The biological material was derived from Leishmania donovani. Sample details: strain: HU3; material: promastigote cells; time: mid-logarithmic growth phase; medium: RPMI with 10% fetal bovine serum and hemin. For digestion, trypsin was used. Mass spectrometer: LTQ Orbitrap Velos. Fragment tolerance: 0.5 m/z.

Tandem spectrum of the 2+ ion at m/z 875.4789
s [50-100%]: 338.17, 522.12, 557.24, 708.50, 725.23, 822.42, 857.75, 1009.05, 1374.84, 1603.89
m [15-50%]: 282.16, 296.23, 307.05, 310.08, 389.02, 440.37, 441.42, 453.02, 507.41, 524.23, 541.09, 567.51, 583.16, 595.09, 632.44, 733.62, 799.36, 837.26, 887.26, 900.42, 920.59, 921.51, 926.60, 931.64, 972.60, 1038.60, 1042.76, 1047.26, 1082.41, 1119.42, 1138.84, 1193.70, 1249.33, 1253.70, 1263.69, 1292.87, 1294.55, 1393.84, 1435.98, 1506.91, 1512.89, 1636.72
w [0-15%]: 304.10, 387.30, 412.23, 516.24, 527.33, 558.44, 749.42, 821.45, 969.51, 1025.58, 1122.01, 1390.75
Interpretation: TDAAVVWSVLGEYLVK
Posterior probability: 90%
Runners-up: none
Modified residues: none; Calculated monoisotopic mass: 1748.9349 Da; Explained intensity: 25%; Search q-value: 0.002
Fragment matches:
y(4) 522.12
y(6) 708.50
y(7) 821.45
y(8) 920.59
y(10) 1193.70
y(11) 1292.87
b(6) 557.24
b(10) 1042.76
b(15) 1603.89
b(5)-H2O 440.37